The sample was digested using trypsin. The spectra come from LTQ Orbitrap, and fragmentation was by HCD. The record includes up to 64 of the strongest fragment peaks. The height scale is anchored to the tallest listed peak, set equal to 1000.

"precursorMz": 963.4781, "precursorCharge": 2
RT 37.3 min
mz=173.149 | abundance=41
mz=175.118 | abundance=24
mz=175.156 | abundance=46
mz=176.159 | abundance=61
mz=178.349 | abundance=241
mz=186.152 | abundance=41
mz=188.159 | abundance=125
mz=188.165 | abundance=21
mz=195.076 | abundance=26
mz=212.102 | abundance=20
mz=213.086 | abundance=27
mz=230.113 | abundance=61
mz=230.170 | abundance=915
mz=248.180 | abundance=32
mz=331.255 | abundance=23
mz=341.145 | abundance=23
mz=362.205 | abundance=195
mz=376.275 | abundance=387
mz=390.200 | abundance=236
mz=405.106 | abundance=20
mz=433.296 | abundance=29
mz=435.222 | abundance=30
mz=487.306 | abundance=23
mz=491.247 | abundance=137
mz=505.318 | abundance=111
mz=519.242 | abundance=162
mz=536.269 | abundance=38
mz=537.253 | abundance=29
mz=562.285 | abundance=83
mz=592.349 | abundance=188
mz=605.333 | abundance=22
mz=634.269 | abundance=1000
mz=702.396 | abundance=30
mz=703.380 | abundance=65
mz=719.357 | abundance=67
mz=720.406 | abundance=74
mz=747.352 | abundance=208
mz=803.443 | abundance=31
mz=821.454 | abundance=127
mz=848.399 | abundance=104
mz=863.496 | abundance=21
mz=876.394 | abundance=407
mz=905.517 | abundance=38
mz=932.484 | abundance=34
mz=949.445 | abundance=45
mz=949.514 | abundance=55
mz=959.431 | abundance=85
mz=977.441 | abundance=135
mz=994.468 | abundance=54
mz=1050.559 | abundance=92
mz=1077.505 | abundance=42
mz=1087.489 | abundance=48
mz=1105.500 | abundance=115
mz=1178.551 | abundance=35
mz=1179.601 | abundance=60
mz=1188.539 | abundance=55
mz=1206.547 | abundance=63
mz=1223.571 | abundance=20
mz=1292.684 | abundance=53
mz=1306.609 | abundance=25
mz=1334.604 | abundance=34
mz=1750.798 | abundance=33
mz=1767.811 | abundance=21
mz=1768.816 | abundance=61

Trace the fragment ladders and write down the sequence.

The precursor m/z of 963.4781 at charge 2+ translates to a neutral mass of 1924.942 Da.

y series, read from the C-terminus, beginning at water plus a proton (19.018):
y1 376.275: +357.257 = K(+229.16)
y2 505.318: +129.043 = E
y3 592.349: +87.031 = S
y4 720.406: +128.057 = Q
y5 821.454: +101.048 = T
y6 949.514: +128.060 = Q
y7 1050.559: +101.045 = T
y8 1179.601: +129.042 = E
y9 1292.684: +113.083 = L/I
Gap from the last y ion to MH+: 633.26 = an unassigned stretch

With a proton (1.007) as the starting point, the b ladder from the N-terminus reads:
b1 390.200: +389.193 = C(+57.02) with the terminal +229.16
b2 519.242: +129.042 = E
b3 634.269: +115.027 = D
b4 747.352: +113.083 = L/I
b5 876.394: +129.042 = E
b6 977.441: +101.047 = T
b7 1105.500: +128.059 = Q
b8 1206.547: +101.047 = T
b9 1334.604: +128.057 = Q
From the end of the b ladder to the whole peptide (MH+, less water): 573.33 = an unassigned stretch

The sequence assigned to this spectrum is (+229.16)-C(+57.02)EDLETQTQSEK(+229.16), and its computed mass is 1924.945 Da. The mass differences alone cannot distinguish L from I.

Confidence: 99%
Ion assignments:
m/z 212.102: internal TQ-H2O
m/z 230.113: internal TQ
m/z 230.170: cleaved tag
m/z 362.205: a1
m/z 376.275: y1
m/z 390.200: b1
m/z 487.306: y2-H2O
m/z 491.247: a2
m/z 505.318: y2
m/z 519.242: b2
m/z 592.349: y3
m/z 634.269: b3
m/z 702.396: y4-H2O
m/z 703.380: y4-NH3
m/z 719.357: a4
m/z 720.406: y4
m/z 747.352: b4
m/z 803.443: y5-H2O
m/z 821.454: y5
m/z 848.399: a5
m/z 876.394: b5
m/z 932.484: y6-NH3
m/z 949.445: a6
m/z 949.514: y6
m/z 959.431: b6-H2O
m/z 977.441: b6
m/z 1050.559: y7
m/z 1077.505: a7
m/z 1087.489: b7-H2O
m/z 1105.500: b7
m/z 1178.551: a8
m/z 1179.601: y8
m/z 1188.539: b8-H2O
m/z 1206.547: b8
m/z 1292.684: y9
m/z 1306.609: a9
m/z 1334.604: b9